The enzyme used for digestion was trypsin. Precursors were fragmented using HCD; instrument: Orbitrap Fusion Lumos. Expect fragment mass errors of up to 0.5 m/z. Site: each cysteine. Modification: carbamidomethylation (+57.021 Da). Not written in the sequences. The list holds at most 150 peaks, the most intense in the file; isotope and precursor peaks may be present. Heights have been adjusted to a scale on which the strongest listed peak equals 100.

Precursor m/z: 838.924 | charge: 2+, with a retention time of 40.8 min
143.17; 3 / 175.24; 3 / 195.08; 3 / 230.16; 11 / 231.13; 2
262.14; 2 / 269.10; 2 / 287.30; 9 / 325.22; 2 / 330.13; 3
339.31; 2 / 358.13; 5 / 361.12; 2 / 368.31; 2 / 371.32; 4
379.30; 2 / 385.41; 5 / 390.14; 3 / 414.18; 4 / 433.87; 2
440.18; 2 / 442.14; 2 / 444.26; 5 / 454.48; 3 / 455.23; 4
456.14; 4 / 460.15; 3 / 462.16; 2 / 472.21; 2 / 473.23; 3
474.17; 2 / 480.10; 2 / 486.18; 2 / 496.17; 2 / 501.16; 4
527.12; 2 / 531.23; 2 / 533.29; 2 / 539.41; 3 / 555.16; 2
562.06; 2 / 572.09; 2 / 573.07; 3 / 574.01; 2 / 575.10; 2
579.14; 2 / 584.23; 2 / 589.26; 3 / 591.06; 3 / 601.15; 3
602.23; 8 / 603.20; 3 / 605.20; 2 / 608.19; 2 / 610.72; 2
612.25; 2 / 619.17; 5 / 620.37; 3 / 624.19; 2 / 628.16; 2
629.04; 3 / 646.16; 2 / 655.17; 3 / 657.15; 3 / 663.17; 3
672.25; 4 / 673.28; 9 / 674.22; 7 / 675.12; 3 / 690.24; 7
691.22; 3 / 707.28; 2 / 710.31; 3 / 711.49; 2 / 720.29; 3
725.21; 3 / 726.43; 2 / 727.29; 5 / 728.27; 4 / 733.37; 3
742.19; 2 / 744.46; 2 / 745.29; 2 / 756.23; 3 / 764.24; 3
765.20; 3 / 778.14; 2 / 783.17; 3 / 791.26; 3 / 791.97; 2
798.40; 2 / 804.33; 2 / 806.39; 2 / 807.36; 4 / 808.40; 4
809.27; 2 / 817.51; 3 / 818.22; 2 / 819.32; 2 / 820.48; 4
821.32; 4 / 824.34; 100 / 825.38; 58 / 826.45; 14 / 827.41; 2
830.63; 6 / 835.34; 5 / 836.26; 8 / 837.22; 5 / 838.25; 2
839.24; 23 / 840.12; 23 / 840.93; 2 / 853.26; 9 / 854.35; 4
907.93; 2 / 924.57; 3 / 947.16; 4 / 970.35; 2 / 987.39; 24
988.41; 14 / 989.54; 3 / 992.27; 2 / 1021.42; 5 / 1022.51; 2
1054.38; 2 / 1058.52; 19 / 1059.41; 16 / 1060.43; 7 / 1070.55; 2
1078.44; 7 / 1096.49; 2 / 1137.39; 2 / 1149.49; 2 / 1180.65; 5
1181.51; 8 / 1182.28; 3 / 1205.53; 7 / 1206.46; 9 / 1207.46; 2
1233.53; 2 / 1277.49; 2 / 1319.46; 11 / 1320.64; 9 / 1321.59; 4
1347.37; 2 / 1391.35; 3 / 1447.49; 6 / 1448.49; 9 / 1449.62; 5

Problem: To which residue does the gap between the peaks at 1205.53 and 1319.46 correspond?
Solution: Observed difference: 113.93. Matching residue: asparagine (N). Residue mass: 114.04.

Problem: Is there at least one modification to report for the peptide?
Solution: None.

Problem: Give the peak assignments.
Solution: 230.16 = b2, 269.10 = b3-H2O, 330.13 = a4, 358.13 = b4, 472.21 = b5, 486.18 = y4, 601.15 = b6-H2O, 602.23 = b6-NH3, 612.25 = y6-H2O, 619.17 = b6, 672.25 = b7-H2O, 673.28 = b7-NH3, 690.24 = b7, 691.22 = b7 M+1, 710.31 = y7-NH3, 727.29 = y7, 806.39 = y8-H2O, 807.36 = y8-NH3, 824.34 = y8, 825.38 = y8 M+1, 835.34 = b8-H2O, 836.26 = b8-NH3, 837.22 = b8-NH3 M+1, 853.26 = b8, 854.35 = b8 M+1, 987.39 = y9, 988.41 = y9 M+1, 1058.52 = y10, 1059.41 = y10 M+1, 1205.53 = y11, 1319.46 = y12, 1320.64 = y12 M+1

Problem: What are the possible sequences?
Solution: TQGANFAYPPGSTPIR (prob. 0.99)